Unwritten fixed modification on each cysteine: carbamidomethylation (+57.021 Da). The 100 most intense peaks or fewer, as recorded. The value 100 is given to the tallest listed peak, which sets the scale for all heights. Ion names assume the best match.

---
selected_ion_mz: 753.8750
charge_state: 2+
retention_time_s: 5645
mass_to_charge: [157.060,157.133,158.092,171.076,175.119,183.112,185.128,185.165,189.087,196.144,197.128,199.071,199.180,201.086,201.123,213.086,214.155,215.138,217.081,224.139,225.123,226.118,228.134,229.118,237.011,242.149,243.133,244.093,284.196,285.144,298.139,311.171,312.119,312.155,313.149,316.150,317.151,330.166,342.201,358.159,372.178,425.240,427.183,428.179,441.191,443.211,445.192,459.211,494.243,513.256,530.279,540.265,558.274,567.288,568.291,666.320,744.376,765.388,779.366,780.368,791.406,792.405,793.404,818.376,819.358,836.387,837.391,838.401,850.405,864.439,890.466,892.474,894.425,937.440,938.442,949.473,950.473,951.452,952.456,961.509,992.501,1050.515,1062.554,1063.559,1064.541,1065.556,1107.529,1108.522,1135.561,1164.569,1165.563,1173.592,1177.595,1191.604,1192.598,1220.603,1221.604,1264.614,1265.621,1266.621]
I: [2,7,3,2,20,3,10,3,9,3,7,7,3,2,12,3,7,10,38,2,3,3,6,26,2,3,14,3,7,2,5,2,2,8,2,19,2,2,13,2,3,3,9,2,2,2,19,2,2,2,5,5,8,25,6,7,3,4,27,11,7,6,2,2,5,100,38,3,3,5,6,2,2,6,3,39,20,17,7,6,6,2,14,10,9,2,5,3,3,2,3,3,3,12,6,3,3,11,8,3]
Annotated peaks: y8 836.387; y9 949.473; b2 217.081; y8 M+1 837.391; y7 779.366; int EV 229.118; y5 567.288; y9 M+1 950.473; y1 175.119; b3 316.150; b4 445.192; int EL 243.133; y10 1062.554; int VEL 342.201; int EV-CO 201.123; y11 1191.604; y7 M+1 780.368; int EL-CO 215.138; y10 M+1 1063.559; a2 189.087; b4-H2O 427.183; b5 558.274; int LLG 284.196; b2-H2O 199.071; y11 M+1 1192.598; y5 M+1 568.291; b3-H2O 298.139; a5 530.279; b5-H2O 540.265; y8-NH3 819.358; y11-H2O 1173.592; int EL-H2O 225.123; int PD 213.086; y1-NH3 158.092; y8 M+2 838.401; b3 M+1 317.151; y8-H2O 818.376; int EVE 358.159
Peptide matches:
1. SEVELLGPDSSFAR (99%)
Molecular formula: C65H103N17O24 | Calculated monoisotopic mass: 1505.7362 Da | Mass error: -0.5 ppm | Matched intensity: 69% | Bonds covered: 8 of 13 | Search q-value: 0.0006 | Organism: Ruegeria pomeroyi | Neutral mass: 1505.735 Da | Order not fixed by the main ion series: S1-E2, P8-D9, S10-A13

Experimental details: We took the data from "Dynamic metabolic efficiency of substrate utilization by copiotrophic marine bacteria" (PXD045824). The study covers Alteromonas macleodii and Ruegeria pomeroyi DSS-3. The protease used was trypsin. The mass spectrometer was Orbitrap Fusion.